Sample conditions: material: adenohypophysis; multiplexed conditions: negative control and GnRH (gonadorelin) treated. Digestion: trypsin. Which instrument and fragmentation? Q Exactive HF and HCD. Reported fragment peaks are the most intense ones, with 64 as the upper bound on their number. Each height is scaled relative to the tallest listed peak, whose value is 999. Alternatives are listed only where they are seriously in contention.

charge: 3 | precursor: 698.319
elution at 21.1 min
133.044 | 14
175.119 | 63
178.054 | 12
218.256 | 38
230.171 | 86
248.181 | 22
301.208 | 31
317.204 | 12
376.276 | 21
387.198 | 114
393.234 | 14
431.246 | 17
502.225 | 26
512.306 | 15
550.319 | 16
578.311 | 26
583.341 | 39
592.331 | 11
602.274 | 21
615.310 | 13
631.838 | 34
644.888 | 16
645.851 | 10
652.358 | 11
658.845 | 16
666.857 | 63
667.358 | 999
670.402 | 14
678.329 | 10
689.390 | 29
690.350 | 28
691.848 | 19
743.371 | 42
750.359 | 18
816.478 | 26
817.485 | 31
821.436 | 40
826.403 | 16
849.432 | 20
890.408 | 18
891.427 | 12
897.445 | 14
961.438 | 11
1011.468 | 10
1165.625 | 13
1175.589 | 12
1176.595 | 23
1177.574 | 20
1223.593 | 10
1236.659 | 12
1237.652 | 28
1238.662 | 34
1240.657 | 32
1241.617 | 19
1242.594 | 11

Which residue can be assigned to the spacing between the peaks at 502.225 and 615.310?
A residue mass of 113.084, that of leucine or isoleucine (L/I), matches the observed gap of 113.085.

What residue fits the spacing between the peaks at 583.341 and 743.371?
The match is cysteine (C) with carbamidomethylation: gap 160.030, residue mass 160.031.

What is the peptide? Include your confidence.
(+229.16)-APGGAC(+57.02)M(+15.99)QNAM(+15.99)QLDPDR - confident

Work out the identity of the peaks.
[(175.119, "y1 +R"), (387.198, "y3 +PD"), (502.225, "y4 +D"), (615.310, "y5 +L"), (961.438, "y8 +AM(+15.99)Q"), (602.274, "y10^2 +QN"), (301.208, "b1 +(+229.16)-A"), (512.306, "b4 +PGG"), (583.341, "b5 +A"), (743.371, "b6 +C(+57.02)"), (890.408, "b7 +M(+15.99)"), (826.403, "y7-64"), (897.445, "y8-64"), (133.044, "immonium C(cam)"), (230.171, "intact tag")]

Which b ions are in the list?
b1, b4, b5, b6 and b7.

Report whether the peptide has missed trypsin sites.
No.

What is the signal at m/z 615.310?
For m/z 615.310, the assignment is y5: the last 5 residues (LDPDR), charge 1+.